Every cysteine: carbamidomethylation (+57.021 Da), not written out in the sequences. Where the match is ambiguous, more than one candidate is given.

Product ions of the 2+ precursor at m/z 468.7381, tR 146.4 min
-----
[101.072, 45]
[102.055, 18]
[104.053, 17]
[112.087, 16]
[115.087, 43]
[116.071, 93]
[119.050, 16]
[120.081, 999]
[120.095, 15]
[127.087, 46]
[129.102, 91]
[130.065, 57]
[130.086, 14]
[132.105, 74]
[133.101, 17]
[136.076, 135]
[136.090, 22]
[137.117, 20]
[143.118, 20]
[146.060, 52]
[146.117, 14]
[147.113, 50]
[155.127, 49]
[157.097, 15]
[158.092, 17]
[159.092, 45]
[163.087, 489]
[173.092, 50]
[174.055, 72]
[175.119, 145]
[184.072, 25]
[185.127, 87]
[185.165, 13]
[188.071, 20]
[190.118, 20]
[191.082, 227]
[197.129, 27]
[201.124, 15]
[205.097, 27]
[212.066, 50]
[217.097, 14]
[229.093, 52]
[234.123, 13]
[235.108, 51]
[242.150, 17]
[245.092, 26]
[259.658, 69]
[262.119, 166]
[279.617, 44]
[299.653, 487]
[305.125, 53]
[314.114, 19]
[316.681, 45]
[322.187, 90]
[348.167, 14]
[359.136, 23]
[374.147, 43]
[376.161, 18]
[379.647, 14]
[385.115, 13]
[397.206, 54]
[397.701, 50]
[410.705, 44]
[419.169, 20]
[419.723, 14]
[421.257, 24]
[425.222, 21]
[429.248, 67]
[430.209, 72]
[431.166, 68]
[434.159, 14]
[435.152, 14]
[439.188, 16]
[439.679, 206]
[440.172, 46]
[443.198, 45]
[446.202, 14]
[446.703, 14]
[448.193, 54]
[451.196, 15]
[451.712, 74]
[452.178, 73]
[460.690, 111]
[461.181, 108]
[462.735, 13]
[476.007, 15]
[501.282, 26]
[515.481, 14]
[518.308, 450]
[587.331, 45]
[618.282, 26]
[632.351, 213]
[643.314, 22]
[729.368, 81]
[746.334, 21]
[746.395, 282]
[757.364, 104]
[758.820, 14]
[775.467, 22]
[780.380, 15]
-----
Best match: (+43.01)-FNNPVFR
Assignment confidence: firm, 99%
Also possible: nothing close
Mods: carbamylation on the N-terminus
Formula: C43H61N13O11
Calculated monoisotopic mass: 935.4614 Da
Error: +0.3 ppm
Intensity explained: 47%
Bonds covered: 6 of 6
Taxon: Homo sapiens
Observed mass: 935.462 Da
Residues the ladder does not order: none
Peaks accounted for:
| m/z | ion |
|---|---|
| 112.087 | imm(R-NH3) |
| 120.081 | imm(F) |
| 158.092 | y1-NH3 |
| 163.087 | a1 |
| 175.119 | y1 |
| 191.082 | b1 |
| 197.129 | PV internal |
| 229.093 | NN internal |
| 259.658 | y4 2+ |
| 305.125 | b2 |
| 316.681 | y5 2+ |
| 322.187 | y2 |
| 419.169 | b3 |
| 421.257 | y3 |
| 501.282 | y4-NH3 |
| 518.308 | y4 |
| 632.351 | y5 |
| 729.368 | y6-NH3 |
| 746.395 | y6 |

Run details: Taxon: Homo sapiens. Conditions of this sample: material: cells; strain: 143B.TK- and its rho0 derivative (mixed); method: SILAC labelling, Q Exactive; silac mix: rho0 cells versus parental 143B.TK- cells. Cleavage enzyme: trypsin. For these spectra the fragmentation method was HCD.